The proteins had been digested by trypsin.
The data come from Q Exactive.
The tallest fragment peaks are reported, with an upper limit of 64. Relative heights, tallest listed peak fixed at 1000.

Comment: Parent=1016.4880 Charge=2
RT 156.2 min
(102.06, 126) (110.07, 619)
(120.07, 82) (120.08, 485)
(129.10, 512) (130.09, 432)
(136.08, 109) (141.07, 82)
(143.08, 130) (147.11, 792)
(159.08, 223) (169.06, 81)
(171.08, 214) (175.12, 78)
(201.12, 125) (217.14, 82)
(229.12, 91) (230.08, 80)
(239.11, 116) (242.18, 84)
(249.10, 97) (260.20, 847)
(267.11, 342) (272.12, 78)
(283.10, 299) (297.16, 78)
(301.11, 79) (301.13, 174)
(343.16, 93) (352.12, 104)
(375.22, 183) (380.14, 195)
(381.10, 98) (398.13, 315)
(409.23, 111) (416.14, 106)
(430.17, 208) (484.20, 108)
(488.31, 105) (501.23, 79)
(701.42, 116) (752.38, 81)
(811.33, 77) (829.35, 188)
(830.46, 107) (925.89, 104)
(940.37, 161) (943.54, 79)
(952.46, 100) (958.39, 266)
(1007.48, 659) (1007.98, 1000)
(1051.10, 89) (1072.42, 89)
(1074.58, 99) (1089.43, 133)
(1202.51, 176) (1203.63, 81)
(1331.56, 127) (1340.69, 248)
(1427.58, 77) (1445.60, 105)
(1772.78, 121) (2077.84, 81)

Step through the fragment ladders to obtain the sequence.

The precursor has m/z 1016.4880 and charge 2+, which gives a neutral mass of 2030.961 Da.

The y series goes from the C-terminus, and its starting value is water plus a proton (19.018):
y1 147.11: +128.09 = K
y2 260.20: +113.09 = L/I
y3 375.22: +115.02 = D
y4 488.31: +113.09 = L/I
y? 701.42: +213.11 = a gap consistent with G + R, or N + V
y? 830.46: +129.04 = E
y? 943.54: +113.08 = L/I
y? 1074.58: +131.04 = M
y? 1203.63: +129.05 = E
y? 1340.69: +137.06 = H
Step from the last y ion to MH+: 691.28 = residues not identified by this step

From the N-terminus, the b series, with one proton (1.007) as its origin:
b? 301.11: +300.10 = a gap consistent with H + Y, or N + W
b? 416.14: +115.03 = D
b? 829.35: +413.21 = residues not identified by this step
b? 958.39: +129.04 = E
b? 1089.43: +131.04 = M
b? 1202.51: +113.08 = L/I
b? 1331.56: +129.05 = E
b? 1445.60: +114.04 = perhaps N, or G + G
b? 1772.78: +327.18 = residues not identified by this step
MH+ less water exceeds the last b ion by 241.18, corresponding to a gap consistent with K + L/I

The complement of y 1340.69 lies 276.15 from b 416.14: a gap consistent with L/I + Y
The complement of y 488.31 lies 99.07 from b 1445.60: V

The steps fix [gap 300.10]D[gap 276.15]HEMLE[gap 114.04]VLDLK, where a mass stands for residues that they leave open. L is written for L/I.

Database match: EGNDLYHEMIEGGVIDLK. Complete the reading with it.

EGN accounts for the 300.10 gap (calc. 300.107).
LY accounts for the 276.15 gap (calc. 276.147).
GG accounts for the 114.04 gap (calc. 114.043).
The peptide's calculated mass is 2030.962 Da.

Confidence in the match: confident
Fragment assignments:
m/z 147.11: y1
m/z 260.20: y2
m/z 375.22: y3
m/z 488.31: y4
m/z 701.42: y7
m/z 830.46: y8
m/z 943.54: y9
m/z 1074.58: y10
m/z 1203.63: y11
m/z 1340.69: y12
m/z 752.38: y13^2
m/z 301.11: b3
m/z 416.14: b4
m/z 829.35: b7
m/z 958.39: b8
m/z 1089.43: b9
m/z 1202.51: b10
m/z 1331.56: b11
m/z 1445.60: b13
m/z 1772.78: b16
m/z 129.10: y1-H2O
m/z 130.09: y1-NH3
m/z 242.18: y2-H2O
m/z 169.06: b2-H2O
m/z 283.10: b3-H2O
m/z 398.13: b4-H2O
m/z 811.33: b7-H2O
m/z 940.37: b8-H2O
m/z 1427.58: b13-H2O
m/z 102.06: a1
m/z 159.08: a2
m/z 1007.48: p-H2O^2
m/z 1007.98: p-NH3^2
m/z 201.12: internal DL-CO
m/z 229.12: internal DL
m/z 230.08: internal ND
m/z 239.11: internal HE-CO
m/z 249.10: internal HE-H2O
m/z 267.11: internal HE
m/z 301.13: internal YH
m/z 343.16: internal NDL
m/z 430.17: internal YHE
m/z 110.07: imm(H)
m/z 136.08: imm(Y)